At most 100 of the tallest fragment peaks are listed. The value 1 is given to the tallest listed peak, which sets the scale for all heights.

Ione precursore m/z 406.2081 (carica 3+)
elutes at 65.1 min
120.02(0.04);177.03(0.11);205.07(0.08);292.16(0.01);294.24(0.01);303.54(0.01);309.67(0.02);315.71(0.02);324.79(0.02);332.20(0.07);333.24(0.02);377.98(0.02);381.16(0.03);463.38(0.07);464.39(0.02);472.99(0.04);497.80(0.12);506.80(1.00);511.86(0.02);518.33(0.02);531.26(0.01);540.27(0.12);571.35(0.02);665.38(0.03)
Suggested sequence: GFSFLFSHFK, probability 99%
PTMs: none
Molecular formula: C62H81N13O13
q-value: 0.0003
Precursor neutral mass: 1215.602 Da
Peaks accounted for:
120.02  Imm-F
177.03  a2
205.07  b2
292.16  b3
294.24  y2
463.38  y7^2
497.80  y8-H2O^2
506.80  y8^2
518.33  y4
665.38  y5

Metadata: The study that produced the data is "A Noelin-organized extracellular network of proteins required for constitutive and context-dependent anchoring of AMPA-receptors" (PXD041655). The study covers Mus musculus and Rattus norvegicus. The sample: method: Orbitrap Elite, nanoLC-MS/MS, CID top-10, positive; genotype: wild type; treatment: affinity purification with anti-GluA1-4 antibody mix. The sample was digested using trypsin. Precursor fragmentation: CID. Low-resolution MS/MS; allow 0.5 m/z on fragment masses.